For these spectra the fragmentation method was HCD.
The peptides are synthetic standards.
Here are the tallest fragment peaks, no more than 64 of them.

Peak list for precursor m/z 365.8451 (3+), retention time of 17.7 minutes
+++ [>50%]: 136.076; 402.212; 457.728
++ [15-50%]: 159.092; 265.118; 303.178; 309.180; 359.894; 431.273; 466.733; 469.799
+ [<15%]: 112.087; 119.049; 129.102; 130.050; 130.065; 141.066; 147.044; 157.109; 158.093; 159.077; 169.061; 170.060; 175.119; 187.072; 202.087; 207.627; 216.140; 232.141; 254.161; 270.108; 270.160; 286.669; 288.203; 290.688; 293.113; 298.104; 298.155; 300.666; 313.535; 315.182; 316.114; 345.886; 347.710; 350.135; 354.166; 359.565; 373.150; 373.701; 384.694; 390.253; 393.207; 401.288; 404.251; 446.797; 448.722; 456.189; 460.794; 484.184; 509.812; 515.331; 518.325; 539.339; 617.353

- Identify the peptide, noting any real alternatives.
  YEGEWKAGR, 99%

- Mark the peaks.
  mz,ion
175.119,y1
232.141,y2
303.178,y3
431.273,y4
216.140,y4^2
617.353,y5
309.180,y5^2
373.701,y6^2
402.212,y7^2
466.733,y8^2
293.113,b2
350.135,b3
157.109,y1-H2O
158.093,y1-NH3
207.627,y4-NH3^2
300.666,y5-NH3^2
393.207,y7-H2O^2
457.728,y8-H2O^2
265.118,a2
159.077,int EG-CO
169.061,int EG-H2O
187.072,int EG
298.104,int EGE-H2O
315.182,int WK
316.114,int EGE
373.150,int GEW
112.087,Imm-R-NH3
136.076,Imm-Y
159.092,Imm-W